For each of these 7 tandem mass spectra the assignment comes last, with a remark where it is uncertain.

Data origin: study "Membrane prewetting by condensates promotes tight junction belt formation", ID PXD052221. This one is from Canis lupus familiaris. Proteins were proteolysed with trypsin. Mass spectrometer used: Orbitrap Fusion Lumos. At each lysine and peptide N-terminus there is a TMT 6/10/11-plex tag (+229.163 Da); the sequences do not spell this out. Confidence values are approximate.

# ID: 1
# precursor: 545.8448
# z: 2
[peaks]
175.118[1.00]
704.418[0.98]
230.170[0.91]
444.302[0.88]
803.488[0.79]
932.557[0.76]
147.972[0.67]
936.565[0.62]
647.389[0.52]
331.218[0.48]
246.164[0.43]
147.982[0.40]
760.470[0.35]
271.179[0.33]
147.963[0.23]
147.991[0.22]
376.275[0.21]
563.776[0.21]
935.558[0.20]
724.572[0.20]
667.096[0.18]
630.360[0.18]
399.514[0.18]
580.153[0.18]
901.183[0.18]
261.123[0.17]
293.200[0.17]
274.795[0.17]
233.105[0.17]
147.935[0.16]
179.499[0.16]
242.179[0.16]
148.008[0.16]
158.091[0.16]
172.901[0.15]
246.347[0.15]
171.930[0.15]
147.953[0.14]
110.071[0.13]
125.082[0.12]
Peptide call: unknown

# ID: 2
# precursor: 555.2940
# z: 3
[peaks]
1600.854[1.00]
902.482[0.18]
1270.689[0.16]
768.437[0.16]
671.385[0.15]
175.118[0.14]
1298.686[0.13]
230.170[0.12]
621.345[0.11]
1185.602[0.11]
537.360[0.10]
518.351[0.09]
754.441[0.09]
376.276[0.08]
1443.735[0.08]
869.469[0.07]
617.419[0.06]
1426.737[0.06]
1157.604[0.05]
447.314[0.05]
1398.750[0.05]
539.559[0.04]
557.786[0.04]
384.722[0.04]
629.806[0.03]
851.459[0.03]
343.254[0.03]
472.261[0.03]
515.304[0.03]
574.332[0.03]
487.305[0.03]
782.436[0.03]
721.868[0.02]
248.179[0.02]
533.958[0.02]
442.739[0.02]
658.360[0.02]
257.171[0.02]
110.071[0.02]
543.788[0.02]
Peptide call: unassigned

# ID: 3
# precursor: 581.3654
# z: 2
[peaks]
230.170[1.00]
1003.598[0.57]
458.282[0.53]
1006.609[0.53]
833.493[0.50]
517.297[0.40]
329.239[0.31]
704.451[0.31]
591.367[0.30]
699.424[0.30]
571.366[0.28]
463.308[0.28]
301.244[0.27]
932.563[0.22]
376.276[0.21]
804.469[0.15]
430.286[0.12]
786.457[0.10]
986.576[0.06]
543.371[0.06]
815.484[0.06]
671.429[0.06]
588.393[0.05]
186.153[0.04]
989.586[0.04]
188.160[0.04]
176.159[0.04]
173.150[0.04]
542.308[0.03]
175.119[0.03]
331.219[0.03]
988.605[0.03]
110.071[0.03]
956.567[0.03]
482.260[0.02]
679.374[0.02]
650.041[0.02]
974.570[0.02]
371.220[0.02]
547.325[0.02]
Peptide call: not identified

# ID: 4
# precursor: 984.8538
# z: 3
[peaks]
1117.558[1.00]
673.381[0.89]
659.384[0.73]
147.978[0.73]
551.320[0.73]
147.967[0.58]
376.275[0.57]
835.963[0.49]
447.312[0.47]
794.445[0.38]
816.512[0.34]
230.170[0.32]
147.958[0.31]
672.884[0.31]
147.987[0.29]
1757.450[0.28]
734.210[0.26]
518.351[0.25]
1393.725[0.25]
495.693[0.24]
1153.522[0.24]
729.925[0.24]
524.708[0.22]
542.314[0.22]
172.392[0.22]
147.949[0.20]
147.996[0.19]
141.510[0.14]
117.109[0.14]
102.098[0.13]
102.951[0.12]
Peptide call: DKNTPSPFIETFPEDEEAAK, strong
Order not fixed by the main ion series: D1-N3, T4-S6, P7-F8, T11-F12, P13-E17
What each peak is:
1117.558,y8
673.381,b8²⁺
551.320,b6²⁺
376.275,y1
835.963,b11-H2O²⁺
447.312,y2
794.445,b10²⁺
816.512,b3
230.170,tag ion
518.351,y3
729.925,b9²⁺
542.314,b6-H2O²⁺

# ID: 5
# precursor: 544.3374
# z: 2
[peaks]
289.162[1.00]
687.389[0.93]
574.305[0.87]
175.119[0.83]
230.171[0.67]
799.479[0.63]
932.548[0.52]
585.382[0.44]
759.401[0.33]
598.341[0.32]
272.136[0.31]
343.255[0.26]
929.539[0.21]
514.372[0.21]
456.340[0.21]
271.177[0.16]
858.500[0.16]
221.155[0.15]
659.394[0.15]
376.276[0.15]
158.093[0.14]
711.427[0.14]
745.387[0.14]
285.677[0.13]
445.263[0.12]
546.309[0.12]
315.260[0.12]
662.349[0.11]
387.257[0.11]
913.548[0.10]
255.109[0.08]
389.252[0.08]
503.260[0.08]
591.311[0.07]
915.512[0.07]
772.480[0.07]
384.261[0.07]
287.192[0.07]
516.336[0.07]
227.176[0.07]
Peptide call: GASEIILR, moderate
What each peak is:
687.389,b5
574.305,b4
175.119,y1
230.171,tag ion
514.372,y4
271.177,y2-NH3
659.394,a5
158.093,y1-NH3
445.263,b3
546.309,a4
384.261,y3-NH3
287.192,b1

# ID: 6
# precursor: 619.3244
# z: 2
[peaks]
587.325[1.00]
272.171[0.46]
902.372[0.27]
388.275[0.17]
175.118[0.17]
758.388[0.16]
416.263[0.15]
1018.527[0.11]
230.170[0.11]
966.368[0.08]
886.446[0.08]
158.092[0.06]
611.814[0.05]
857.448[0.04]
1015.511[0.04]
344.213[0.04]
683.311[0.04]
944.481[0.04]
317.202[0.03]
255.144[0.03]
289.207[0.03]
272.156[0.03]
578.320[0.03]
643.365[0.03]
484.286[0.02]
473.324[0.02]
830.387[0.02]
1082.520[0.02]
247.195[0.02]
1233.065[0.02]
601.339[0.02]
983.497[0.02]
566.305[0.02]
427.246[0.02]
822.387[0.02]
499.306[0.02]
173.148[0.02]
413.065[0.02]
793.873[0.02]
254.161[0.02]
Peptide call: SVM[+15.9949]SGDQLR, weak
What each peak is:
587.325,prec-CH4SO²⁺
388.275,a2
175.118,y1
758.388,b6-CH4SO
416.263,b2
230.170,tag ion
886.446,b7-CH4SO
158.092,y1-NH3
857.448,y8-CH4SO
317.202,b1
289.207,a1
643.365,b5-CH4SO
822.387,b6
499.306,b3-CH4SO

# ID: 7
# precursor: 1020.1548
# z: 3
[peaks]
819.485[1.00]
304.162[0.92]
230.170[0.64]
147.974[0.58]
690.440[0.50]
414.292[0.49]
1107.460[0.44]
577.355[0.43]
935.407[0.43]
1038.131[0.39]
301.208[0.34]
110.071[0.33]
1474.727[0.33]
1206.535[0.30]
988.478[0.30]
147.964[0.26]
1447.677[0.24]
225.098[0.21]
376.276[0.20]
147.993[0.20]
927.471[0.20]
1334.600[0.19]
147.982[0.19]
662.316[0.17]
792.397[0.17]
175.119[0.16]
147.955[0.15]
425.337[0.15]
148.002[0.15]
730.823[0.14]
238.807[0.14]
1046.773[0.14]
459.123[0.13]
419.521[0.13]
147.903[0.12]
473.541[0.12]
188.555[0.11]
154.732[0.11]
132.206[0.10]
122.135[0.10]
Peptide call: ALYLEPAEDQDHLQVGDASTQEDER, very strong
Protein: SET binding factor 1 (SBF1, A0A8C0RK47)
Taxon: Canis lupus
Order not fixed by the main ion series: P6-D11, L13-Q14, G16-D17, A18-D23
What each peak is:
819.485,b5
304.162,y2
230.170,tag ion
690.440,b4
414.292,b2
1107.460,y10
577.355,b3
935.407,y8
301.208,b1
110.071,imm H
1474.727,b11
1206.535,y11
1447.677,y13
175.119,y1